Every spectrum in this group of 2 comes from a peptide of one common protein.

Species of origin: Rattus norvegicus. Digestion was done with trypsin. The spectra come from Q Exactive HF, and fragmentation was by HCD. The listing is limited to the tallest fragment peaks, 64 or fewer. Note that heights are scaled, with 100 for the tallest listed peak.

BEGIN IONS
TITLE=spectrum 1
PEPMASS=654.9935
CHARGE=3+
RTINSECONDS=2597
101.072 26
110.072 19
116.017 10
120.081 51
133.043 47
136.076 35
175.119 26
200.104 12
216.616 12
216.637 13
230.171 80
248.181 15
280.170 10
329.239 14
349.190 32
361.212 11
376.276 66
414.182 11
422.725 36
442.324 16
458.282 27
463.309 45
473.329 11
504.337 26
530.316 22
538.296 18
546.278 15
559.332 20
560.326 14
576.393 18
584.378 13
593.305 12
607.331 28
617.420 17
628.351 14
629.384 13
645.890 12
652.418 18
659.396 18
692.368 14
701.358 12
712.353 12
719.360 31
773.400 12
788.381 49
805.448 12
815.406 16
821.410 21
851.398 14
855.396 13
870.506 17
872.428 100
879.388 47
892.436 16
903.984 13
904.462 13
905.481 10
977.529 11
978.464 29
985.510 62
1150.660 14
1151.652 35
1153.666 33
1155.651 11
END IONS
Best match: (tmt)-VETC(cam)C(cam)VIGNYYSLR
Match probability: 99%
Alternative assignments: none close
Explained peaks: 872.428 = y7, 230.171 = cleaved tag, 985.510 = y8, 879.388 = b5, 133.043 = Imm-C(cam), 136.076 = Imm-Y, 719.360 = b4, 978.464 = b6, 458.282 = b2, 175.119 = y1, 559.332 = b3, 538.296 = y4, 815.406 = y6, 329.239 = b1, 851.398 = a5, 855.396 = y7-NH3, 701.358 = y5

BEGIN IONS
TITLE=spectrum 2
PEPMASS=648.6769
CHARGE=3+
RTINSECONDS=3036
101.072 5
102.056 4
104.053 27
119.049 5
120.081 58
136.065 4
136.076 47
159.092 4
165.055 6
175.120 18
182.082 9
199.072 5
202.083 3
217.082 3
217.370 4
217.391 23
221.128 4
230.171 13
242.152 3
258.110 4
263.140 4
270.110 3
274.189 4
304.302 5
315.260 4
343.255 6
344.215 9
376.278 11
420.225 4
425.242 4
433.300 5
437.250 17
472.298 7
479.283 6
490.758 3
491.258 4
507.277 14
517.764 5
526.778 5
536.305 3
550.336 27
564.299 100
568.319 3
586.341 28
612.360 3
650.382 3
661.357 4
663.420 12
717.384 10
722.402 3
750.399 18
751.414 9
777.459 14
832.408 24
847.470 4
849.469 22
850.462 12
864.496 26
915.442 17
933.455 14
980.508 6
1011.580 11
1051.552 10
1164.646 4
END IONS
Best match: (tmt)-IENMDTFSNLLYVR
Match probability: 99%
Alternative assignments: none close
Explained peaks: 120.081 = Imm-F, 136.076 = Imm-Y, 586.341 = b3, 550.336 = y4, 104.053 = Imm-M, 864.496 = y7, 832.408 = b5, 175.120 = y1, 437.250 = y3, 915.442 = b6-H2O, 933.455 = b6, 777.459 = y6, 230.171 = cleaved tag, 663.420 = y5, 717.384 = b4, 472.298 = b2, 343.255 = b1, 199.072 = internal-DT-H2O, 420.225 = y3-NH3, 847.470 = y7-NH3, 315.260 = a1, 102.056 = Imm-E, 274.189 = y2, 263.140 = internal-YV, 217.082 = internal-DT, 202.083 = internal-SN

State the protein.
Cell division cycle 23 (Cdc23, A0A8I6AB31).

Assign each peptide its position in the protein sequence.
IENMDTFSNLLYVR (297-310), VETCCVIGNYYSLR (331-344).

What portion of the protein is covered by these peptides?
In residues: 28 of 597, or 5%.